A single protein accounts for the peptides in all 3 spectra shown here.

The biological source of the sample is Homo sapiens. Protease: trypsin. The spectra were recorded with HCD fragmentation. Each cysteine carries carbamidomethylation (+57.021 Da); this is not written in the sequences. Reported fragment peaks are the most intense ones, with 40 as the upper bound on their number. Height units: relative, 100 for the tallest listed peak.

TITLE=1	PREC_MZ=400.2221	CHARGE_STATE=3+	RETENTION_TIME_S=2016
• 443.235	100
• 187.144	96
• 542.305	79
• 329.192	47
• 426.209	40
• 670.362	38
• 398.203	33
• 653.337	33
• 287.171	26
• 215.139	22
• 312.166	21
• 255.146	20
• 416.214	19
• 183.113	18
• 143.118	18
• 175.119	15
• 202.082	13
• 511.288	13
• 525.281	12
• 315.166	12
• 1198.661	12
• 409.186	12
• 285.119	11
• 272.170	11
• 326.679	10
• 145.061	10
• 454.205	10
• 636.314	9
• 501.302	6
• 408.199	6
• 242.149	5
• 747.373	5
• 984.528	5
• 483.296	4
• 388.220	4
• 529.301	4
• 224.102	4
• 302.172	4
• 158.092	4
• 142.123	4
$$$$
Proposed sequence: TLSGGIQVNGPR
Match confidence: 99%
Annotated peaks: 443.235 (y4) | 187.144 (a2) | 542.305 (y5) | 329.192 (y3) | 426.209 (y4-NH3) | 670.362 (y6) | 398.203 (b5-H2O) | 653.337 (y6-NH3) | 215.139 (b2) | 312.166 (y3-NH3) | 255.146 (y2-NH3) | 416.214 (b5) | 175.119 (y1) | 202.082 (internal SGG) | 511.288 (b6-H2O) | 525.281 (y5-NH3) | 315.166 (internal LSGG) | 1198.661 (parent) | 272.170 (y2) | 145.061 (internal SG) | 501.302 (a6) | 242.149 (internal IQ) | 984.528 (y10) | 388.220 (a5) | 529.301 (b6) | 302.172 (b3) | 158.092 (y1-NH3)

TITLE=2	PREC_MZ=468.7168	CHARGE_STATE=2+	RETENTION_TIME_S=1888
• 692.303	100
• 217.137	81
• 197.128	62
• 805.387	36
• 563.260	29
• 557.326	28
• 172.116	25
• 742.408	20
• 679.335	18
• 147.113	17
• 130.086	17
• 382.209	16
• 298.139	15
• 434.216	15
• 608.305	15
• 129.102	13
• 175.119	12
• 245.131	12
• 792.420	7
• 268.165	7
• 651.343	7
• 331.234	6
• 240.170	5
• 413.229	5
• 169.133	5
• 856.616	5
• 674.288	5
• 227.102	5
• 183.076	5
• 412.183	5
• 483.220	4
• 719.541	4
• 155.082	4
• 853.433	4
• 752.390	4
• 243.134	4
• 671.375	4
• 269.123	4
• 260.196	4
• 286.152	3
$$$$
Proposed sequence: MLQ[Deamidated]EMQR
Match confidence: 99%
Annotated peaks: 692.303 (y5) | 217.137 (a2) | 805.387 (y6) | 563.260 (y4) | 434.216 (y3) | 175.119 (y1) | 245.131 (b2) | 674.288 (y5-H2O) | 243.134 (internal LQ[Deamidated]) | 286.152 (y2-NH3)

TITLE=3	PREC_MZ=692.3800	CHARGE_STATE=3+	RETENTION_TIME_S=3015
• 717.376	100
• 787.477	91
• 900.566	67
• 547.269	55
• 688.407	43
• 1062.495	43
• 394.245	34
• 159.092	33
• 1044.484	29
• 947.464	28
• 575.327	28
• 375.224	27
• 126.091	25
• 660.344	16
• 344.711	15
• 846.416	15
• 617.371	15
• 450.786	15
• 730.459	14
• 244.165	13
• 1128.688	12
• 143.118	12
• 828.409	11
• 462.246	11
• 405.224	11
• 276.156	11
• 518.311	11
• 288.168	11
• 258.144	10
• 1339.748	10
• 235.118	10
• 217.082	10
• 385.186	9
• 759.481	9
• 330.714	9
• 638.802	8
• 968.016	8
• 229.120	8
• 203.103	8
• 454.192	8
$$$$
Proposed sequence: [Acetyl]-KPGHILVLLDTEGLGDVEK
Match confidence: 90%
Annotated peaks: 717.376 (y7) | 787.477 (b7) | 900.566 (b8) | 547.269 (y5) | 688.407 (b6) | 1062.495 (y10) | 394.245 (b7^2+) | 1044.484 (y10-H2O) | 947.464 (y9) | 575.327 (b5) | 375.224 (y3) | 660.344 (y6) | 344.711 (b6^2+) | 846.416 (y8) | 450.786 (b8^2+) | 1128.688 (b10) | 143.118 (a1) | 828.409 (y8-H2O) | 462.246 (b4) | 405.224 (internal PGHI) | 276.156 (y2) | 518.311 (internal PGHIL) | 288.168 (b5^2+) | 258.144 (y2-H2O) | 217.082 (internal DT) | 759.481 (a7) | 229.120 (internal LD)

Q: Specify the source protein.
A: Guanylate-binding protein 1 (GBP1, P32455).

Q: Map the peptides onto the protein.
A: KPGHILVLLDTEGLGDVEK (88-106), TLSGGIQVNGPR (281-292), MLQEMQR (505-511).

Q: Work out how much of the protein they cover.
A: In residues: 38 of 592, or 6%.